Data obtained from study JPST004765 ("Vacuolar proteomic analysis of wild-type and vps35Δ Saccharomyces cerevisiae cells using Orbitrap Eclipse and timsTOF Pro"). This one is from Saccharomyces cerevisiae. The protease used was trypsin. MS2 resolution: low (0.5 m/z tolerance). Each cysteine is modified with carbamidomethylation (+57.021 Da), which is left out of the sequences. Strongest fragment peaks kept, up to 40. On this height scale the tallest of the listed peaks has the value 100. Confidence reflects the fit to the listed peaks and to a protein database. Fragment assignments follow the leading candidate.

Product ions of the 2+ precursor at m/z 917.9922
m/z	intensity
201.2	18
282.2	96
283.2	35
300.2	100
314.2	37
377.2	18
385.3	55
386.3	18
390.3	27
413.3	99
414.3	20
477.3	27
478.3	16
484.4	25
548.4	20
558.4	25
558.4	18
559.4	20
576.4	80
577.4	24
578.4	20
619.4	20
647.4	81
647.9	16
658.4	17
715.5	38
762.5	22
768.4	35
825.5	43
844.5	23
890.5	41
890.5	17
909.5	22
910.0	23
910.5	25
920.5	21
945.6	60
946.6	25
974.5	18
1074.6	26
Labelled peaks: 715.5 [y(6)]; 844.5 [y(7)]; 945.6 [y(8)]; 1074.6 [y(9)]; 768.4 [y(13)²⁺]; 300.2 [b(3)]; 413.3 [b(4)]; 576.4 [b(5)]; 647.4 [b(6)]; 890.5 [b(8)]; 282.2 [b(3)-H2O]; 558.4 [b(5)-H2O]; 974.5 [b(9)-NH3]; 385.3 [a(4)]; 548.4 [a(5)]; 619.4 [a(6)]; 414.3 [b(4) 13C]; 577.4 [b(5) 13C]; 946.6 [y(8) 13C]
Best match: VSLLYANETENDILLK
Confidence in the match: 99%
Modifications: none; Share of listed intensity explained: 65%; Backbone bonds with an ion: 8 of 15; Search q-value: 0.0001; Organism: Saccharomyces cerevisiae; Precursor neutral mass: 1833.970 Da